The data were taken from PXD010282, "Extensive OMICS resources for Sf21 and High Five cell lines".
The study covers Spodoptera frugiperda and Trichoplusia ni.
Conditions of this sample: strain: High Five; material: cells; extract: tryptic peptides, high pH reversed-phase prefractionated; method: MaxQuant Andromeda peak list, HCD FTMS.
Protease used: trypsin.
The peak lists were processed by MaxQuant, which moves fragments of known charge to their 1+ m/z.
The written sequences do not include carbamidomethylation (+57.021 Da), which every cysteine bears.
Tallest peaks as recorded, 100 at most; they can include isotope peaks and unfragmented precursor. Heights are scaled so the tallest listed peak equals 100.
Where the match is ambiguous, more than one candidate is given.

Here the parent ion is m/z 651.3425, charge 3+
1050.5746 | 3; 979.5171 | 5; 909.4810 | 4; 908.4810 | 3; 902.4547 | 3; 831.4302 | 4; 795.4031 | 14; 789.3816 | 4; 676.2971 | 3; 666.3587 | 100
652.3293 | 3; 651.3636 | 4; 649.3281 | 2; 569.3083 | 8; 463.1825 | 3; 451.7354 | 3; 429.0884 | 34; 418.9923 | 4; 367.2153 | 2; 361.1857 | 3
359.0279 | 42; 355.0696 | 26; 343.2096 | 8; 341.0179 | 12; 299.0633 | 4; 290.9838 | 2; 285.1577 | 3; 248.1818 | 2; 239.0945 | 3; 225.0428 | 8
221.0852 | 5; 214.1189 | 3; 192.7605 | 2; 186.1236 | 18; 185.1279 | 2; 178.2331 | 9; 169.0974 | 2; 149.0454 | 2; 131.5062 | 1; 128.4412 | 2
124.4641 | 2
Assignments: y3 (343.2096), y5 (569.3083), y5 2+ (285.1577), y6 (666.3587), y7 (795.4031), y8 (908.4810), y9 (979.5171), y10 (1050.5746), b2 (214.1189), b3 (361.1857), b6 (676.2971), b7 (789.3816), b8 (902.4547), y6-NH3 (649.3281), a2 (186.1236), internal-PA (169.0974), internal-AI (185.1279), internal-FDEA (463.1825)
Peptide call: NVFDEAILAALEPPEPAR
Chance of being right: 99%
Molecular formula: C88H138N22O28
Calculated mass: 1951.0051 Da
Precursor error: +0.3 ppm
Intensity explained: 51%
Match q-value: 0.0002